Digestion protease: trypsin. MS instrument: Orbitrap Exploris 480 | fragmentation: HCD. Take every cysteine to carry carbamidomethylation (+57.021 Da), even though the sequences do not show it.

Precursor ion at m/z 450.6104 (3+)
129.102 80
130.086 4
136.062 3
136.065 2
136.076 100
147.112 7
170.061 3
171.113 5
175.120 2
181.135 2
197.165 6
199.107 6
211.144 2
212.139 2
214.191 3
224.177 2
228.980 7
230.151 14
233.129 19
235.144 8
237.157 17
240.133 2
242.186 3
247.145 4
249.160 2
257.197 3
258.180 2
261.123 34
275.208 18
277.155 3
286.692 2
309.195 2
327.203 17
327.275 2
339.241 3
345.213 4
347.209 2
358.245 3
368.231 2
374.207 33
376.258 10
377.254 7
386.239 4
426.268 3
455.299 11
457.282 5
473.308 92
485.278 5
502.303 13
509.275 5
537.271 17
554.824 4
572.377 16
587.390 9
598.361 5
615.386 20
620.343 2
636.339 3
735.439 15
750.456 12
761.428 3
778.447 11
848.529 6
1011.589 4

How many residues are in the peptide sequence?
11 residues long.

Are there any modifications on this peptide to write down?
No, none.

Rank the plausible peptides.
KIPYIYVPTKK (near certain, 99%)

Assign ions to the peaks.
129.102: y1-18 | 130.086: y1-17 | 136.076: Imm-Y | 147.112: y1 | 171.113: internal PT-28 | 199.107: internal PT | 211.144: internal IP | 212.139: internal TK-18 | 214.191: a2 | 224.177: b2-18 | 230.151: internal TK | 233.129: internal PY-28 | 237.157: y4(2+) | 242.186: b2 | 249.160: internal YI-28 | 257.197: y2-18 | 258.180: y2-17 | 261.123: internal PY | 275.208: y2 | 277.155: internal YI | 286.692: y5(2+) | 309.195: internal PTK-18 | 327.203: internal PTK | 339.241: b3 | 358.245: y3-18 | 374.207: internal IPY | 376.258: y3 | 426.268: internal VPTK | 455.299: y4-18 | 473.308: y4 | 485.278: b4-17 | 502.303: b4 | 537.271: internal PYIY | 554.824: y9(2+) | 572.377: y5 | 587.390: a5 | 598.361: b5-17 | 615.386: b5 | 636.339: internal PYIYV | 735.439: y6 | 750.456: a6 | 761.428: b6-17 | 778.447: b6 | 848.529: y7 | 1011.589: y8

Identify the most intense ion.
Peak m/z 136.076 -> Imm-Y: the immonium ion of tyrosine.